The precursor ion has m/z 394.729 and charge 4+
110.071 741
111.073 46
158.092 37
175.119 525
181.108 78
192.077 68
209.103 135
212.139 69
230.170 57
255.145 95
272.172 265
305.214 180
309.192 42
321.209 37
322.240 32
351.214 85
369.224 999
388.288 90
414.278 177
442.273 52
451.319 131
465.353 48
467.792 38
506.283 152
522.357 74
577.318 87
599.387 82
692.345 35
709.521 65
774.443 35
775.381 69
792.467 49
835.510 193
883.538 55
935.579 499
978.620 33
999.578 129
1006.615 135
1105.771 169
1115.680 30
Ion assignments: 175.119 -> y1+ +R; 272.172 -> y2+ +P; 369.224 -> y3+ +P; 506.283 -> y4+ +H; 577.318 -> y5+ +A; 692.345 -> y6+ +D; 999.578 -> b3+ +(tmtpro)-K(tmtpro)M(ox)D; 158.092 -> y1-NH3+; 255.145 -> y2-NH3+; 351.214 -> y3-H2O+; 775.381 -> y7-CH4SO+; 935.579 -> b3-CH4SO+; 1006.615 -> b4-CH4SO+; 709.521 -> a1+; 181.108 -> internal AH-CO; 209.103 -> internal AH; 110.071 -> imm. H; 305.214 -> whole tag; 111.073 -> imm. H iso1
Peptide matches:
1. (tmtpro)-K(tmtpro)M(ox)DAHPPR: very strong, 99%
Modifications: a TMTpro tag on the N-terminus, a TMTpro tag on K1 and oxidation on M2; Calculated monoisotopic mass: 1574.8848 Da; Intensity explained: 74%; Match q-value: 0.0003; Precursor neutral mass: 1574.887 Da; Residues the ladder does not order: K1-M2

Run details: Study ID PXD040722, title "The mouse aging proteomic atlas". The sample was prepared from Mus musculus. The sample was digested using trypsin. Spectrometer: Orbitrap Fusion Lumos.